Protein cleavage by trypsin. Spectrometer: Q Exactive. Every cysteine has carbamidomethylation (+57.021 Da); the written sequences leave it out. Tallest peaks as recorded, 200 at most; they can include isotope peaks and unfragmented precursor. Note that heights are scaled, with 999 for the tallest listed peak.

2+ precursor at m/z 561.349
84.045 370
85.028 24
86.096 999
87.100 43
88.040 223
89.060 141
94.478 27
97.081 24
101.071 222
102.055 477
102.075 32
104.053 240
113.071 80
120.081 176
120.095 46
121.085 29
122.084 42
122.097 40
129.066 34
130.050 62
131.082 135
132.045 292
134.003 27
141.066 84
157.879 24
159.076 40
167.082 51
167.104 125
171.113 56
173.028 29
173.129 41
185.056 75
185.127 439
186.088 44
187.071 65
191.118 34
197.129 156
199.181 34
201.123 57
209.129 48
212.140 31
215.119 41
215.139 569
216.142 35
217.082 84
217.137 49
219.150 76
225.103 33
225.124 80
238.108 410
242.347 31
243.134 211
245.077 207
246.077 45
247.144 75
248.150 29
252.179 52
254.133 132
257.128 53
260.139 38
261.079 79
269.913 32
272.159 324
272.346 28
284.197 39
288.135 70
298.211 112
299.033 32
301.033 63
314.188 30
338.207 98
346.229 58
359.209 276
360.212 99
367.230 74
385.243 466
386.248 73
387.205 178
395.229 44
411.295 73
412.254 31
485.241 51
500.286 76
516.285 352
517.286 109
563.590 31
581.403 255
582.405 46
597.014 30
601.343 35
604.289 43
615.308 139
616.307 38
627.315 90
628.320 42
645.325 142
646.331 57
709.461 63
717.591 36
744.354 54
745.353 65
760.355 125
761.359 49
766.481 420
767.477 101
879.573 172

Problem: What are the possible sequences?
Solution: ELLGQGLLLR[Label:13C(6)15N(4)]
Confidence in the match: high, 99%
Close rivals: none found

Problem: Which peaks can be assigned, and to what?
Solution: 86.096 -> imm(L/I), 215.139 -> a2, 102.055 -> a1, 185.127 -> y1, 766.481 -> y7, 84.045 -> imm(E-H2O), 581.403 -> y5, 101.071 -> imm(Q), 243.134 -> b2, 879.573 -> y8, 298.211 -> y2, 338.207 -> b3-H2O, 225.124 -> b2-H2O, 411.295 -> y3, 709.461 -> y6, 582.405 -> y5 13C, 395.229 -> b4-H2O, 87.100 -> imm(L/I) 13C, 284.197 -> internal-LLG, 216.142 -> a2 13C, 102.075 -> imm(Q) 13C, 412.254 -> internal-LLGQ

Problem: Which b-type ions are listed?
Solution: b2.

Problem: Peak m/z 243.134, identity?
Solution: That's b2 at m/z 243.134, in other words the first 2 residues (EL), charge 1+.